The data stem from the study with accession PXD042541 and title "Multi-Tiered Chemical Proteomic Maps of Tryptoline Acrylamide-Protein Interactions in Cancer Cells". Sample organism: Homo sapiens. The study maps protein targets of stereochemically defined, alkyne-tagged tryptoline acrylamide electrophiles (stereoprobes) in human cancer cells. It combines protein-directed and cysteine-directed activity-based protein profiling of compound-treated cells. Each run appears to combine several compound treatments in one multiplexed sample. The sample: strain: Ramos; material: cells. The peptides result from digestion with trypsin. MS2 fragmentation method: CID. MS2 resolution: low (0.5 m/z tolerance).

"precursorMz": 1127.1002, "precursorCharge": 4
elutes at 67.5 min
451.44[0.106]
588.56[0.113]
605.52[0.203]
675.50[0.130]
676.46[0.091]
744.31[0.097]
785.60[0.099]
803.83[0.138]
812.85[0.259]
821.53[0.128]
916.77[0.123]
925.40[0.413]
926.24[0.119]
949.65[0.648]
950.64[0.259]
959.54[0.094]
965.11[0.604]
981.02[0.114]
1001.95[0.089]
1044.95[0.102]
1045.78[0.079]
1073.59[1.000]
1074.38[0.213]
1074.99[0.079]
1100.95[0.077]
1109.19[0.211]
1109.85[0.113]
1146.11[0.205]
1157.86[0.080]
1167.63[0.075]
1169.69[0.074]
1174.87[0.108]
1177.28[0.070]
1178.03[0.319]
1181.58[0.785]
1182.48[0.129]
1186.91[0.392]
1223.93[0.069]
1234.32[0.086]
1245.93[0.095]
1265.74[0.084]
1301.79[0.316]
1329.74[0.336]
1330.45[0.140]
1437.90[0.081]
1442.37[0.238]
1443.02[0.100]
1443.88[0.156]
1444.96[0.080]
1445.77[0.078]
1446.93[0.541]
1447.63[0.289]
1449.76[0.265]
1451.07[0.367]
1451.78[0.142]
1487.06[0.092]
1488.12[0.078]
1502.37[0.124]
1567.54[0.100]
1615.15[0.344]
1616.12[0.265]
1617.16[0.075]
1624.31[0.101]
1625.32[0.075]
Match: [TMTpro]-GQDSEQPQAQLQPEAQLHAPAQPQPQLQLQLQSHK[TMTpro], probability 0.99
Mods: a TMTpro tag on the N-terminus and a TMTpro tag on K35 | Calculated mass: 4504.3708 Da | Explained intensity: 45% | Bonds covered: 17 of 34 | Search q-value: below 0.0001 | Source protein: Bromodomain adjacent to zinc finger domain protein 2A (BAZ2A, Q9UIF9) | Residues: 1211-1245 | Taxon: Homo sapiens | Neutral mass: 4504.372 Da
Assignments: y1 451.44, y2 588.56, y3 675.50, y5 916.77, y6 1044.95, y7 1157.86, y11 1624.31, y11++ 812.85, y13++ 925.40, y16++ 1073.59, y18++ 1177.28, b3 605.52, b5 821.53, b6 949.65, b8 1174.87, b9 1245.93, b11 1487.06, b12 1615.15, b19++ 1181.58, y4-H2O or y18+++ 785.60, b6 13C 950.64, y6 13C 1045.78, b11 13C 1488.12, b12 13C 1616.12, y11 13C 1625.32